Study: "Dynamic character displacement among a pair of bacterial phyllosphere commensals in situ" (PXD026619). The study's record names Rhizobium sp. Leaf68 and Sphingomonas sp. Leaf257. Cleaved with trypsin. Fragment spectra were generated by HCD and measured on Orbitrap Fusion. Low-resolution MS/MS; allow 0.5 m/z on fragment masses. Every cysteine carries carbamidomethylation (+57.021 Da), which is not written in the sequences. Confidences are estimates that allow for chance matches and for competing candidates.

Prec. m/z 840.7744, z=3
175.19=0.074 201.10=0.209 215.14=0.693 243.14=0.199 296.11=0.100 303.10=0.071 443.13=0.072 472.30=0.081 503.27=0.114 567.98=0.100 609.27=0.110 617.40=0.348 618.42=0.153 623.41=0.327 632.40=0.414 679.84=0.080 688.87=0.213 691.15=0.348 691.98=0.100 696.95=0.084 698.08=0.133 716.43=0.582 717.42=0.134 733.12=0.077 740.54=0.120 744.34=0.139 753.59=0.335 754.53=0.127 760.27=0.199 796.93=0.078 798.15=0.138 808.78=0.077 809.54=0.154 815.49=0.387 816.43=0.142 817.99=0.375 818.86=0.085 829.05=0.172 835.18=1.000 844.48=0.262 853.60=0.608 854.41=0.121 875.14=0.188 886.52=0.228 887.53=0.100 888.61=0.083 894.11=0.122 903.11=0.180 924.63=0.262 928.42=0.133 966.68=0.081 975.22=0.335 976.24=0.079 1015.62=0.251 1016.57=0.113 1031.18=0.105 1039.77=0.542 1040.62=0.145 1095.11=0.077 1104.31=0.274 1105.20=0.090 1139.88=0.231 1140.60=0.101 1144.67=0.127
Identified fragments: 835.18 is prec-H2O 3+, 215.14 is a2, 853.60 is b15 2+, 716.43 is y6, 1039.77 is y18 2+, 632.40 is b11 2+, 815.49 is y7, 817.99 is b14 2+, 617.40 is y5, 975.22 is y17 2+, 753.59 is b13 2+, 623.41 is b11-H2O 2+, 1104.31 is y19 2+, 844.48 is b15-H2O 2+, 924.63 is y16 2+, 1015.62 is y9, 1139.88 is y20 2+, 886.52 is y8, 688.87 is b12 2+ or y12-H2O 2+, 243.14 is b2, 760.27 is y20 3+, 875.14 is y15 2+, 903.11 is b16 2+, 618.42 is y5 iso1, 816.43 is y7 iso1, 717.42 is y6 iso1, 928.42 is b8, 698.08 is y12 2+, 1144.67 is y10, 894.11 is b16-H2O 2+, 503.27 is y4, 1016.57 is y9 iso1, 296.11 is b3-H2O, 887.53 is y8 iso1, 679.84 is b12-H2O 2+, 796.93 is y14 2+, 1095.11 is y19-H2O 2+, 808.78 is b14-H2O 2+, 175.19 is y1, 443.13 is b4, 303.10 is y2
Proposed peptide: EIAEETVRPTHLEEAVVNSLQR - almost certain
PTMs: none | Elemental formula: C107H178N32O38 | Calculated mass: 2519.2980 Da | Error: +1.3 ppm | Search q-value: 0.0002 | Source protein: DNA-directed RNA polymerase subunit omega (rpoZ, A0ABU5LRM8) | Precursor neutral mass: 2519.301 Da | Order taken from the database: E1-I2, P9-T10, S19-L20